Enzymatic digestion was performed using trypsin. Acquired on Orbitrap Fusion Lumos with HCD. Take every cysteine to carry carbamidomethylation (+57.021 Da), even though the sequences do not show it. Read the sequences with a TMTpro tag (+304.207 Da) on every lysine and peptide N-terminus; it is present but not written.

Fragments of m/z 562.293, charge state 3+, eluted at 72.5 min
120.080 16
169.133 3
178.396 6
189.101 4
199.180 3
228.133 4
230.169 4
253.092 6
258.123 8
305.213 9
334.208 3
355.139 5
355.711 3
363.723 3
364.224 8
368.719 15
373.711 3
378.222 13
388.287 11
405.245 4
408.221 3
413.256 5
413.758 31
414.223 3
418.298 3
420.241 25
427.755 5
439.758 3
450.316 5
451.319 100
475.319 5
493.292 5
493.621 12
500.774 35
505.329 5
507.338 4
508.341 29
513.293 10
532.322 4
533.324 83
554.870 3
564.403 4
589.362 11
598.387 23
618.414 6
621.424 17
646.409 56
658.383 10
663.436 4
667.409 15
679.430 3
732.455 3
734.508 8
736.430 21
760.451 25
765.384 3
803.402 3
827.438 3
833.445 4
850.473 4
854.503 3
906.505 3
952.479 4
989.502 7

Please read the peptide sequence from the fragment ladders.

The precursor at m/z 562.293, charge 3+, has a neutral mass of 1683.857 Da.

For the y series, read from the C-terminus and start from water plus a proton (19.018):
y1 451.319: +432.301 = K(+304.21)
y2 598.387: +147.068 = F
y3 765.384: +166.997 = S(+79.97)
Remainder from the last y ion to MH+: 919.48 = residues not identified by this step

With a proton (1.007) as the starting point, the b ladder from the N-terminus reads:
b1 420.241: +419.234 = D with the terminal +304.21
b2 533.324: +113.083 = L/I
b3 646.409: +113.085 = L/I
b4 760.451: +114.042 = N

Joining the ladders at b 760.451 and y 765.384: 160.04 = C(+57.02)

DLLNCS(ph)FK matches; calculated mass 1683.855 Da. These steps cannot tell L from I.

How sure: very strong
Peak labels:
* 120.080 = Imm-F
* 228.133 = int(LN)
* 305.213 = whole tag
* 334.208 = y3-H3PO4++
* 414.223 = y4-H3PO4++
* 420.241 = b1
* 451.319 = y1
* 505.329 = a2
* 533.324 = b2
* 598.387 = y2
* 618.414 = a3
* 646.409 = b3
* 667.409 = y3-H3PO4
* 732.455 = a4
* 760.451 = b4
* 765.384 = y3
* 827.438 = y4-H3PO4
* 989.502 = b6-H3PO4